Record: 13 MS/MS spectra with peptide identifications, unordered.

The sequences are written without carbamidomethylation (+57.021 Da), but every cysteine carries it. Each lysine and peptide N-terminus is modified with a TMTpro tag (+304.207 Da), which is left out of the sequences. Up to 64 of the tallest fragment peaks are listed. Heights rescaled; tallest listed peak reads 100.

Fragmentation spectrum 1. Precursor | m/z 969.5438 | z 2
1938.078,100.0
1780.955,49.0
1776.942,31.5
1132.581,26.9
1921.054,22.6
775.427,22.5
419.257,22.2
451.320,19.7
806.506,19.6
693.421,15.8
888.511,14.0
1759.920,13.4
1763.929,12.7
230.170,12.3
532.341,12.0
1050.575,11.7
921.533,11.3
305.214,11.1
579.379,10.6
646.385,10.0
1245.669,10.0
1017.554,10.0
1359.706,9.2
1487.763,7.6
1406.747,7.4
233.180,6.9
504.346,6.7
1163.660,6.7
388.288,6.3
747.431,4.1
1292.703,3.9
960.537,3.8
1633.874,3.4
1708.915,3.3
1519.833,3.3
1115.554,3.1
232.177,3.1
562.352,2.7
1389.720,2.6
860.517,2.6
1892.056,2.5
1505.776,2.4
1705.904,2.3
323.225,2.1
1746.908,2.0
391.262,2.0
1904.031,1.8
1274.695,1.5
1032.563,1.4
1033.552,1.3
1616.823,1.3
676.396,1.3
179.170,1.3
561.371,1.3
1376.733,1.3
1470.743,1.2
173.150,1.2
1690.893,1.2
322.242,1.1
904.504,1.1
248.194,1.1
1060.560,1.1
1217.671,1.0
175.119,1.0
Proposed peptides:
  NINEIEDLNQK (99%)
Elemental formula: C71[13C]14H142N18[15N]4O28; Protein match: Troponin I, cardiac muscle (TNNI3, A0A9F2WJI2); Order not shown by the fragments: none
Fragment ions: 451.32 [y1] | 579.38 [y2] | 693.42 [y3] | 806.51 [y4] | 921.53 [y5] | 1050.58 [y6] | 1163.66 [y7] | 1292.70 [y8] | 1406.75 [y9] | 1519.83 [y10] | 419.26 [b1] | 532.34 [b2] | 646.39 [b3] | 775.43 [b4] | 888.51 [b5] | 1017.55 [b6] | 1132.58 [b7] | 1245.67 [b8] | 1359.71 [b9] | 1487.76 [b10] | 561.37 [y2-H2O] | 562.35 [y2-NH3] | 676.40 [y3-NH3] | 904.50 [y5-NH3] | 1032.56 [y6-H2O] | 1033.55 [y6-NH3] | 1274.70 [y8-H2O] | 1389.72 [y9-NH3] | 1115.55 [b7-NH3] | 1470.74 [b10-NH3] | 391.26 [a1] | 504.35 [a2] | 747.43 [a4] | 860.52 [a5] | 1217.67 [a8] | 960.54 [p-H2O++] | 1938.08 [p] | 305.21 [whole tag]

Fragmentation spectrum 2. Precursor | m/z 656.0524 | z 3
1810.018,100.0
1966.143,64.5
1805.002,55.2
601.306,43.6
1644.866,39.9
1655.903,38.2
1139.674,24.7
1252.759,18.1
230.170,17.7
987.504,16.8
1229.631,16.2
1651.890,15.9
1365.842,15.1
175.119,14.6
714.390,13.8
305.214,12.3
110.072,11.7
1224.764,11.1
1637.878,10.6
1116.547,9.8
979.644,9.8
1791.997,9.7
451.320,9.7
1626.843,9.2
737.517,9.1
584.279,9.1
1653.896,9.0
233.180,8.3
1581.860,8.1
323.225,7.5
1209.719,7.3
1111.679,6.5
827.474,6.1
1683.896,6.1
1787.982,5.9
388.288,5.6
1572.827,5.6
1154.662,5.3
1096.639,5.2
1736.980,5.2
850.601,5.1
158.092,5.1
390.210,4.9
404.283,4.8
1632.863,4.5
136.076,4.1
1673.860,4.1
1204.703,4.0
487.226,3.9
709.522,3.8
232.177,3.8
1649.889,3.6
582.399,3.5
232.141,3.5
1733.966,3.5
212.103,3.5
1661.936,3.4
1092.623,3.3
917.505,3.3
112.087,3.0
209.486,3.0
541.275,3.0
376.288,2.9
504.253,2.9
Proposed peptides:
  KLECILPNGTGR (99%)
Elemental formula: C73[13C]14H150N20[15N]4O24S; Protein match: Nidogen-2 (NID2, A0A9F2WB29); Order not shown by the fragments: G9-T10
Fragment ions: 175.12 [y1] | 232.14 [y2] | 390.21 [y4] | 504.25 [y5] | 601.31 [y6] | 714.39 [y7] | 827.47 [y8] | 987.50 [y9] | 1116.55 [y10] | 1229.63 [y11] | 737.52 [b1] | 850.60 [b2] | 979.64 [b3] | 1139.67 [b4] | 1252.76 [b5] | 1365.84 [b6] | 158.09 [y1-NH3] | 487.23 [y5-NH3] | 584.28 [y6-NH3] | 709.52 [a1] | 1111.68 [a4] | 1224.76 [a5] | 1966.14 [p] | 112.09 [Imm-R-NH3] | 305.21 [whole tag]

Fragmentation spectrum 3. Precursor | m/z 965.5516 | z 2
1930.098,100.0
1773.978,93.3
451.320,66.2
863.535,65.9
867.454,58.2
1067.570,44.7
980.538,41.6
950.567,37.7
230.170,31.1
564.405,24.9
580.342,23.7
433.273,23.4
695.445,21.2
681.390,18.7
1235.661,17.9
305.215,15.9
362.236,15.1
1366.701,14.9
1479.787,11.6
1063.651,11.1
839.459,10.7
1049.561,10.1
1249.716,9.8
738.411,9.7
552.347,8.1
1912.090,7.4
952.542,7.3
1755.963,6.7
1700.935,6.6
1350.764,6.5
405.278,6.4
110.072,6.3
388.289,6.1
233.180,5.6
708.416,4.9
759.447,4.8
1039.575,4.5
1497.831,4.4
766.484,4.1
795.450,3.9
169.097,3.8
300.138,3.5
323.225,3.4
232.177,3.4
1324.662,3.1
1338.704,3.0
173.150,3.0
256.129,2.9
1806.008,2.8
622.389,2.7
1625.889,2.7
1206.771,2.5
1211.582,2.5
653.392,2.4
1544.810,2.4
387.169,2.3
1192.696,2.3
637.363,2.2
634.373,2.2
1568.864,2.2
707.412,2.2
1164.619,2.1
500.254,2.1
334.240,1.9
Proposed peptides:
  GAFTGEISPAMIK (99%)
Elemental formula: C75[13C]14H146N16[15N]4O24S; Protein match: Triosephosphate isomerase (TPI1, A0A9F2KUS9); Order not shown by the fragments: none
Fragment ions: 451.32 [y1] | 564.41 [y2] | 695.45 [y3] | 766.48 [y4] | 863.54 [y5] | 950.57 [y6] | 1063.65 [y7] | 1192.70 [y8] | 1249.72 [y9] | 1350.76 [y10] | 1497.83 [y11] | 1568.86 [y12] | 362.24 [b1] | 433.27 [b2] | 580.34 [b3] | 681.39 [b4] | 738.41 [b5] | 867.45 [b6] | 980.54 [b7] | 1067.57 [b8] | 1164.62 [b9] | 1235.66 [b10] | 1366.70 [b11] | 1479.79 [b12] | 1049.56 [b8-H2O] | 334.24 [a1] | 405.28 [a2] | 552.35 [a3] | 653.39 [a4] | 839.46 [a6] | 952.54 [a7] | 1039.58 [a8] | 1338.70 [a11] | 1930.10 [p] | 169.10 [internal PA] | 256.13 [internal SPA] | 300.14 [internal PAM] | 387.17 [internal SPAM] | 305.22 [whole tag]

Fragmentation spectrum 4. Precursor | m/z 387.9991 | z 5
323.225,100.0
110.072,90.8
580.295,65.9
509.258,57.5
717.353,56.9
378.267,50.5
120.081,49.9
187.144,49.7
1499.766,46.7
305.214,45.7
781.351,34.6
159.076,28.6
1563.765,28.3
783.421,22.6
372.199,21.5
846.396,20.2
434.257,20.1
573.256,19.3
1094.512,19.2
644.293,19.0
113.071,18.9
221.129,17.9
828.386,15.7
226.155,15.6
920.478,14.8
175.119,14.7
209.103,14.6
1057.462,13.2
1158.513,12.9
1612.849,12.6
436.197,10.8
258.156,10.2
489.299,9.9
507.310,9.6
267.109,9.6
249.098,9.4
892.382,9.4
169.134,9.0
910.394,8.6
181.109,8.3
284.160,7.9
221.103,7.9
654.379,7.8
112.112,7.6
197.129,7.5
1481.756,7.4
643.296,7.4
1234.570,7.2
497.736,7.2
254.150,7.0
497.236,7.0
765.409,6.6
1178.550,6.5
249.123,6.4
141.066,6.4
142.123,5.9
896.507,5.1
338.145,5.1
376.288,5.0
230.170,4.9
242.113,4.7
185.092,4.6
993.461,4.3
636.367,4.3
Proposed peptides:
  TGTITTFEHAHNM(+15.99)R (95%)
  TTGITTFEHAHNM(+15.99)R (5%)
Elemental formula: C76[13C]7H131N23[15N]2O26S; Order not shown by the fragments: T1-T5, N12-M13
Fragment ions for the leading candidate: 175.12 [y1] | 436.20 [y3] | 573.26 [y4] | 644.29 [y5] | 781.35 [y6] | 910.39 [y7] | 1057.46 [y8] | 1158.51 [y9] | 258.16 [y2-CH4SO] | 372.20 [y3-CH4SO] | 509.26 [y4-CH4SO] | 580.30 [y5-CH4SO] | 717.35 [y6-CH4SO] | 846.40 [y7-CH4SO] | 892.38 [y7-H2O] | 993.46 [y8-CH4SO] | 1094.51 [y9-CH4SO] | 378.27 [a1] | 338.15 [internal EHA] | 110.07 [Imm-H] | 120.08 [Imm-F] | 305.21 [whole tag]

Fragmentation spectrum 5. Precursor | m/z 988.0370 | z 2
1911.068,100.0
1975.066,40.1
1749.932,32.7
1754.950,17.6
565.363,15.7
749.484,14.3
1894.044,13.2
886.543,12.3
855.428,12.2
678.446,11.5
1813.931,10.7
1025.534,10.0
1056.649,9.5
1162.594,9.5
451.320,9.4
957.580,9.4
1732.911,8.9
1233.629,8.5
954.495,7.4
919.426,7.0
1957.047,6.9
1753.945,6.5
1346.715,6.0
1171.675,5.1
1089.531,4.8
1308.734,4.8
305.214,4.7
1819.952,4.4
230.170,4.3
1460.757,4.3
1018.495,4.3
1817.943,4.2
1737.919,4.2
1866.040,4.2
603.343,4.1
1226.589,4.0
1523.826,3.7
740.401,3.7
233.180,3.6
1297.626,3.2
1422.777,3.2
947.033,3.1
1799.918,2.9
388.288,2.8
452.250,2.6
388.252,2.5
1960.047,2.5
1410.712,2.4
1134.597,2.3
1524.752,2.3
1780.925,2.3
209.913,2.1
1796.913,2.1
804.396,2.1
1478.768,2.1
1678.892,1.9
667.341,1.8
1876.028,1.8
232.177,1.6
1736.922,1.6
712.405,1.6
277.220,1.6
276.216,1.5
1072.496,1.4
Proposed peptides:
  M(+15.99)TNHDVAHAINK (99%)
Elemental formula: C72[13C]14H141N21[15N]4O25S; Protein match: Annexin (ANXA6, A0A9F2NVL4); Order not shown by the fragments: none
Fragment ions: 451.32 [y1] | 565.36 [y2] | 678.45 [y3] | 749.48 [y4] | 886.54 [y5] | 957.58 [y6] | 1056.65 [y7] | 1171.68 [y8] | 1308.73 [y9] | 1422.78 [y10] | 1523.83 [y11] | 452.25 [b1] | 667.34 [b3] | 804.40 [b4] | 919.43 [b5] | 1018.50 [b6] | 1089.53 [b7] | 1226.59 [b8] | 1297.63 [b9] | 1410.71 [b10] | 1524.75 [b11] | 603.34 [b3-CH4SO] | 740.40 [b4-CH4SO] | 855.43 [b5-CH4SO] | 954.50 [b6-CH4SO] | 1025.53 [b7-CH4SO] | 1072.50 [b7-NH3] | 1162.59 [b8-CH4SO] | 1233.63 [b9-CH4SO] | 1346.72 [b10-CH4SO] | 1460.76 [b11-CH4SO] | 1975.07 [p] | 305.21 [whole tag]

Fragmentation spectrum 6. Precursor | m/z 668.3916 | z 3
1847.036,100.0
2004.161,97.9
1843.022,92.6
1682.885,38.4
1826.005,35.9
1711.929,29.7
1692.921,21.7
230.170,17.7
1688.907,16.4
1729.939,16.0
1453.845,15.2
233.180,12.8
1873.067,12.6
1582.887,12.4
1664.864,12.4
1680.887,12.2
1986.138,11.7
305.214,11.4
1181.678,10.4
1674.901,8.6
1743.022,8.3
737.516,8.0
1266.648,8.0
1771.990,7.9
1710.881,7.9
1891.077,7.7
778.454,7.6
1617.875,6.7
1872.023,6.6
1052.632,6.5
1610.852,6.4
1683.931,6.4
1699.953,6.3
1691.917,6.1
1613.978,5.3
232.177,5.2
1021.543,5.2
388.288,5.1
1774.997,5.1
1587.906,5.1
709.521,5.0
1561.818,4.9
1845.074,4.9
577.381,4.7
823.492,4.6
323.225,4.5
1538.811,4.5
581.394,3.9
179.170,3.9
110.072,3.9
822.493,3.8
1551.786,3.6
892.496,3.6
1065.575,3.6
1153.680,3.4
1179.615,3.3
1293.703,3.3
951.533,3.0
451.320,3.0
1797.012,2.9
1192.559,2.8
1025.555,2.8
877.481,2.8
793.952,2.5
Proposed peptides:
  KSNNEKEEL (90%)
Elemental formula: C68[13C]21H150N16[15N]6O28; Protein match: Endoplasmic reticulum resident protein 29 (ERP29, A0A9F5IU68); Order not shown by the fragments: E8-L9
Fragment ions: 822.49 [y4] | 951.53 [y5] | 1065.58 [y6] | 1179.62 [y7] | 1266.65 [y8] | 737.52 [b1] | 1052.63 [b4] | 1181.68 [b5] | 1613.98 [b6] | 1743.02 [b7] | 709.52 [a1] | 1153.68 [a5] | 305.21 [whole tag]

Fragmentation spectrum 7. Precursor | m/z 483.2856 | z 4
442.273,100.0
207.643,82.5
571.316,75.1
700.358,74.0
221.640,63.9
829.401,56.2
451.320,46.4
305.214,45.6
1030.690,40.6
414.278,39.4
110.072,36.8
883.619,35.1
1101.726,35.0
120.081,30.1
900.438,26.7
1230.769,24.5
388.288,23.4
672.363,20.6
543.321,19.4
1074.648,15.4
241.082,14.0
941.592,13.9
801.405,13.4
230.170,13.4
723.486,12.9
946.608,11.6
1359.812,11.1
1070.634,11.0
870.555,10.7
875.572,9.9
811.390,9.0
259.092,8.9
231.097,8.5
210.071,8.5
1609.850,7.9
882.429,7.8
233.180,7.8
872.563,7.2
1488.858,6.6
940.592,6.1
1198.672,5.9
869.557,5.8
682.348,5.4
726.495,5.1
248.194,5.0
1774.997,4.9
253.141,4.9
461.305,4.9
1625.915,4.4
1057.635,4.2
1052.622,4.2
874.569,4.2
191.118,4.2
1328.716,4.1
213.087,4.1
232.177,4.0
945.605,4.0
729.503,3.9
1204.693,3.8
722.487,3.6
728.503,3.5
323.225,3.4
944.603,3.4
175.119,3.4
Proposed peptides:
  HEEEAFKK (99%)
Elemental formula: C69[13C]21H143N15[15N]6O24; Protein match: 28S ribosomal protein S34, mitochondrial (MRPS34, A0A9F2QWF2); Order not shown by the fragments: none
Fragment ions: 451.32 [y1] | 883.62 [y2] | 1030.69 [y3] | 1101.73 [y4] | 1230.77 [y5] | 1359.81 [y6] | 1488.86 [y7] | 442.27 [b1] | 221.64 [b1++] | 571.32 [b2] | 700.36 [b3] | 829.40 [b4] | 900.44 [b5] | 682.35 [b3-H2O] | 811.39 [b4-H2O] | 882.43 [b5-H2O] | 414.28 [a1] | 543.32 [a2] | 672.36 [a3] | 801.41 [a4] | 231.10 [internal EE-CO] | 241.08 [internal EE-H2O] | 259.09 [internal EE] | 110.07 [Imm-H] | 120.08 [Imm-F] | 305.21 [whole tag]

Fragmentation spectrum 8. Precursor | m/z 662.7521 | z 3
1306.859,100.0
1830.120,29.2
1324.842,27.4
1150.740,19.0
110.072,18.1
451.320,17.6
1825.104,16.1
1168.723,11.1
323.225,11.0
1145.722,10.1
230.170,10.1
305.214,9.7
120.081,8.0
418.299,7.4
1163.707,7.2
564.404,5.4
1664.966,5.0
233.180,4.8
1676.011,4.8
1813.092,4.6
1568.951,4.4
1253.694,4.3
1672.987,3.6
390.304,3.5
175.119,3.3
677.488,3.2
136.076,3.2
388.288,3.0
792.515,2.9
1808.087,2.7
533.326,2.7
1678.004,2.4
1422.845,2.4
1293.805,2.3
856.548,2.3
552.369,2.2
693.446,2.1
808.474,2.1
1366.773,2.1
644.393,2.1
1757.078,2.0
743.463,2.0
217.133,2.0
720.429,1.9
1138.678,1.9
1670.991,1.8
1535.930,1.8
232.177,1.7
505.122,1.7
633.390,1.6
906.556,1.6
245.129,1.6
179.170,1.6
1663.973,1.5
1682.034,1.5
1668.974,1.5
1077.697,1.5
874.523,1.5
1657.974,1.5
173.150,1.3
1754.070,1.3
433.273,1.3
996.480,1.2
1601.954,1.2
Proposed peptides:
  ISQLKDELK (90%)
Elemental formula: C71[13C]21H159N15[15N]6O25; Protein match: RNA-binding protein 27 isoform X1 (RBM27, A0A9F2WBN5); Order not shown by the fragments: S2-Q3, L4-K5
Fragment ions: 451.32 [y1] | 564.40 [y2] | 693.45 [y3] | 808.47 [y4] | 1568.95 [y8] | 418.30 [b1] | 633.39 [b3] | 1293.81 [b6] | 1422.85 [b7] | 1535.93 [b8] | 390.30 [a1] | 305.21 [whole tag]

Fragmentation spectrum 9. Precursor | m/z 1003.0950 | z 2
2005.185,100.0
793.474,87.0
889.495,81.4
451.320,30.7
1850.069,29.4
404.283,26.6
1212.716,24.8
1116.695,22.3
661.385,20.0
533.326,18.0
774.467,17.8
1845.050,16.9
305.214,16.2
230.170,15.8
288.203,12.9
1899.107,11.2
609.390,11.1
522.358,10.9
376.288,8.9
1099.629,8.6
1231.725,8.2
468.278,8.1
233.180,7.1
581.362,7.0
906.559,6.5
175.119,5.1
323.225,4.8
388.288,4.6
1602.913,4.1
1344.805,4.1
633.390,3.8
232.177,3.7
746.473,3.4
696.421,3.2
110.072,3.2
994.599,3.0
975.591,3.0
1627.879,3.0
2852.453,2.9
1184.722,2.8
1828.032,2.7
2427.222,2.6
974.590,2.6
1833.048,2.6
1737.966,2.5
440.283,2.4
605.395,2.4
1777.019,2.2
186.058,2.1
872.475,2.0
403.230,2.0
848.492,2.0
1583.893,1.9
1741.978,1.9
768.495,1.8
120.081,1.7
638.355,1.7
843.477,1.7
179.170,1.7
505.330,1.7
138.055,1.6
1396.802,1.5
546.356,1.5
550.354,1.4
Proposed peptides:
  VEQLDLPLPSSAK (98%)
Elemental formula: C78[13C]14H155N17[15N]4O27; Protein match: Protein VAC14 homolog isoform X1 (LOC103054453, A0A9F5N0Q7); Order not shown by the fragments: L6-P7
Fragment ions: 451.32 [y1] | 522.36 [y2] | 609.39 [y3] | 696.42 [y4] | 793.47 [y5] | 906.56 [y6] | 1116.70 [y8] | 1231.73 [y9] | 1344.81 [y10] | 404.28 [b1] | 533.33 [b2] | 661.39 [b3] | 774.47 [b4] | 889.50 [b5] | 1099.63 [b7] | 1212.72 [b8] | 1396.80 [b10] | 1583.89 [y12-H2O] | 872.48 [b5-NH3] | 376.29 [a1] | 505.33 [a2] | 633.39 [a3] | 746.47 [a4] | 1184.72 [a8] | 2005.19 [p] | 305.21 [whole tag]

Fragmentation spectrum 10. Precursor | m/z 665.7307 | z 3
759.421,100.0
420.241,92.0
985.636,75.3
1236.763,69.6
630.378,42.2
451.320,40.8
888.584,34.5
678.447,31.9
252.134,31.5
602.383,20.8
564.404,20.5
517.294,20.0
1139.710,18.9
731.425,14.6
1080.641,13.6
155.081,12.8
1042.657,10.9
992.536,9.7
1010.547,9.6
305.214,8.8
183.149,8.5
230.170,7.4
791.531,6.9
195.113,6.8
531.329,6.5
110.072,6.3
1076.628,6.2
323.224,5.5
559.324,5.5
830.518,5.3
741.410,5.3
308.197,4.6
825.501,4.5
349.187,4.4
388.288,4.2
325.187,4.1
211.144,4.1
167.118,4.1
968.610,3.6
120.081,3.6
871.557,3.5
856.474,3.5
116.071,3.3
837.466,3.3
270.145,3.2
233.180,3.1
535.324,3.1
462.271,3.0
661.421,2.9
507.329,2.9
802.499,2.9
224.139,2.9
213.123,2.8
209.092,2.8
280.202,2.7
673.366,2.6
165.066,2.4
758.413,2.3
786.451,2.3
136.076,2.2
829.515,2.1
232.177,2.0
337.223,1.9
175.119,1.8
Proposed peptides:
  DPIEPPGPPINLK (99%)
Elemental formula: C80[13C]14H153N17[15N]4O25; Protein match: Titin (TTN, A0A9F5I8Y1); Order not shown by the fragments: none
Fragment ions: 451.32 [y1] | 564.40 [y2] | 678.45 [y3] | 791.53 [y4] | 888.58 [y5] | 985.64 [y6] | 1042.66 [y7] | 1139.71 [y8] | 1236.76 [y9] | 420.24 [b1] | 517.29 [b2] | 630.38 [b3] | 759.42 [b4] | 856.47 [b5] | 1010.55 [b7] | 661.42 [y3-NH3] | 871.56 [y5-NH3] | 968.61 [y6-NH3] | 741.41 [b4-H2O] | 992.54 [b7-H2O] | 602.38 [a3] | 731.43 [a4] | 155.08 [internal PG] | 167.12 [internal PP-CO] | 183.15 [internal PI-CO] | 195.11 [internal PP] | 211.14 [internal PI] | 252.13 [internal PPG] | 308.20 [internal PPI] | 325.19 [internal PIN] | 349.19 [internal PPGP] | 462.27 [internal PGPPI] | 535.32 [internal PPINL] | 559.32 [internal PPGPPI] | 305.21 [whole tag]

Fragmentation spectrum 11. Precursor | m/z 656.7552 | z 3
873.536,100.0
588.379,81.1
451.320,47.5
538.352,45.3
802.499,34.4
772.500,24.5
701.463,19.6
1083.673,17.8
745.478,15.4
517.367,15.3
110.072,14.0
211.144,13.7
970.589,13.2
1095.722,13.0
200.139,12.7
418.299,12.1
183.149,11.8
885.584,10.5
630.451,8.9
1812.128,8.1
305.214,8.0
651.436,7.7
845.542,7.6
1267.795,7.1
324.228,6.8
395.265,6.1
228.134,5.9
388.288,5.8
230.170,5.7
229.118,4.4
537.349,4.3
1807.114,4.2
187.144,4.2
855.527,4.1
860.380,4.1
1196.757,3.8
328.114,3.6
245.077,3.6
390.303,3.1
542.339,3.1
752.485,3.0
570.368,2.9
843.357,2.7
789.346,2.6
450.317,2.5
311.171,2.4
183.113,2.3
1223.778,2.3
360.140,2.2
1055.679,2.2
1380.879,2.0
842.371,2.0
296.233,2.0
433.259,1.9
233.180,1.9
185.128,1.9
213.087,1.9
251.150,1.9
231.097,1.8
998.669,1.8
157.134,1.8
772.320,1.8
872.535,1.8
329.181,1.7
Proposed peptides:
  LVLDGAPLIAIHK (99%)
Elemental formula: C80[13C]14H160N18[15N]4O22; Protein match: Haloacid dehalogenase-like hydrolase domain-containing protein 2 (HDHD2, A0A9F2WBI9); Order not shown by the fragments: none
Fragment ions: 451.32 [y1] | 588.38 [y2] | 701.46 [y3] | 772.50 [y4] | 885.58 [y5] | 998.67 [y6] | 1095.72 [y7] | 1223.78 [y9] | 418.30 [b1] | 517.37 [b2] | 630.45 [b3] | 745.48 [b4] | 802.50 [b5] | 873.54 [b6] | 970.59 [b7] | 1083.67 [b8] | 1196.76 [b9] | 1267.80 [b10] | 1380.88 [b11] | 570.37 [y2-H2O] | 855.53 [b6-H2O] | 390.30 [a1] | 845.54 [a6] | 1055.68 [a8] | 157.13 [internal IA-CO] | 183.15 [internal PL-CO] | 185.13 [internal IA] | 211.14 [internal PL] | 229.12 [internal LD] | 251.15 [internal IH] | 324.23 [internal PLI] | 395.27 [internal APLI] | 110.07 [Imm-H] | 305.21 [whole tag]

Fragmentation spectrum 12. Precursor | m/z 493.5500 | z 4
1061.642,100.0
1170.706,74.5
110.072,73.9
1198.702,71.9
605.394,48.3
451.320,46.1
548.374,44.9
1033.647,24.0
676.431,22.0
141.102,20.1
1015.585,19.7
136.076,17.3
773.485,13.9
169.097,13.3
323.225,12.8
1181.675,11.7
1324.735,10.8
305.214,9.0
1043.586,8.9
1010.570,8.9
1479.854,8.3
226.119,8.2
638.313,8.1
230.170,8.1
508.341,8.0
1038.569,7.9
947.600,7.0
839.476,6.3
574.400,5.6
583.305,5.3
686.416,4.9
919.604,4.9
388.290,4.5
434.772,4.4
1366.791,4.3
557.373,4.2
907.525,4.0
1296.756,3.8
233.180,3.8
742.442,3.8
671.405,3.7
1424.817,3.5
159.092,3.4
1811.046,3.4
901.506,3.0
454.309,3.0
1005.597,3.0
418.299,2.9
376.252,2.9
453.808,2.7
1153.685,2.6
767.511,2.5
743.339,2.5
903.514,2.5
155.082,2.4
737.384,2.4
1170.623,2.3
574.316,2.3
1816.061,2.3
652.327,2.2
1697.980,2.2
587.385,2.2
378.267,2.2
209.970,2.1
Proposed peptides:
  LRPLYNHPAGPK (99%)
Elemental formula: C79[13C]14H149N21[15N]4O21; Protein match: Mitochondrial pyruvate carrier (MPC2, A0A9F2R2T0); Order not shown by the fragments: P3-Y5
Fragment ions: 451.32 [y1] | 548.37 [y2] | 605.39 [y3] | 676.43 [y4] | 773.49 [y5] | 418.30 [b1] | 574.40 [b2] | 947.60 [b5] | 1061.64 [b6] | 1198.70 [b7] | 1366.79 [b9] | 587.39 [y3-H2O] | 1170.62 [y8-NH3] | 557.37 [b2-NH3] | 767.51 [b4-NH3] | 1181.68 [b7-NH3] | 919.60 [a5] | 1033.65 [a6] | 1170.71 [a7] | 141.10 [internal PA-CO] | 155.08 [internal GP] | 169.10 [internal PA] | 226.12 [internal PAG] | 110.07 [Imm-H] | 136.08 [Imm-Y] | 305.21 [whole tag]

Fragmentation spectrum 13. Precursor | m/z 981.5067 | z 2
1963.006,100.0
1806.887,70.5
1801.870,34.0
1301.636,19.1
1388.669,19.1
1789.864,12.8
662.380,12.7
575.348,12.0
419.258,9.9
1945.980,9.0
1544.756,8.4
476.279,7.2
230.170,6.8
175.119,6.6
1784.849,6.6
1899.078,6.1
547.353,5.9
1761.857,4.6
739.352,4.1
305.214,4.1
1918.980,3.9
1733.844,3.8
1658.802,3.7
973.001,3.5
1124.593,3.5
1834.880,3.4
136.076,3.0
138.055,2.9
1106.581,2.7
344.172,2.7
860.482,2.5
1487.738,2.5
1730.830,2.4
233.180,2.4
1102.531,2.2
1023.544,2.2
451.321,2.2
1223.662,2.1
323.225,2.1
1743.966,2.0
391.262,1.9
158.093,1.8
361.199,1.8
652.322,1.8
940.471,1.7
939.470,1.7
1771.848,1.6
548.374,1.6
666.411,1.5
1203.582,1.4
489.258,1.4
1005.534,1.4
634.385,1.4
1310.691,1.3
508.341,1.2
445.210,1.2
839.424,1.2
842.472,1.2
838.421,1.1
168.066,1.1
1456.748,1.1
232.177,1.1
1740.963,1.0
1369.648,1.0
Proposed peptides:
  NGVSPTYTVSYQWR (99%)
Elemental formula: C83[13C]7H133N21[15N]2O26; Protein match: Nidogen-1 (NID1, A0A9F2R418); Order not shown by the fragments: none
Fragment ions: 175.12 [y1] | 361.20 [y2] | 489.26 [y3] | 652.32 [y4] | 739.35 [y5] | 838.42 [y6] | 939.47 [y7] | 1102.53 [y8] | 1203.58 [y9] | 419.26 [b1] | 476.28 [b2] | 575.35 [b3] | 662.38 [b4] | 860.48 [b6] | 1023.54 [b7] | 1124.59 [b8] | 1223.66 [b9] | 1310.69 [b10] | 158.09 [y1-NH3] | 344.17 [y2-NH3] | 1369.65 [y11-H2O] | 842.47 [b6-H2O] | 1005.53 [b7-H2O] | 1106.58 [b8-H2O] | 391.26 [a1] | 547.35 [a3] | 634.39 [a4] | 973.00 [p-NH3++] | 136.08 [Imm-Y] | 305.21 [whole tag] | 839.42 [y6 M+1] | 940.47 [y7 M+1]

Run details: The sample comes from Python bivittatus. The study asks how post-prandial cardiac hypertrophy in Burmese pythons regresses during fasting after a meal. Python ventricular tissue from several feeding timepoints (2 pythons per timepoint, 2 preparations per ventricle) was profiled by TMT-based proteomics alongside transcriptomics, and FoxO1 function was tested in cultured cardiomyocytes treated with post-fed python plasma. Proteolytic enzyme: trypsin. Tandem mass spectra were obtained on Q Exactive HF-X. Peaks come from MaxQuant's processed lists, in which most multiply charged fragments are given as 1+.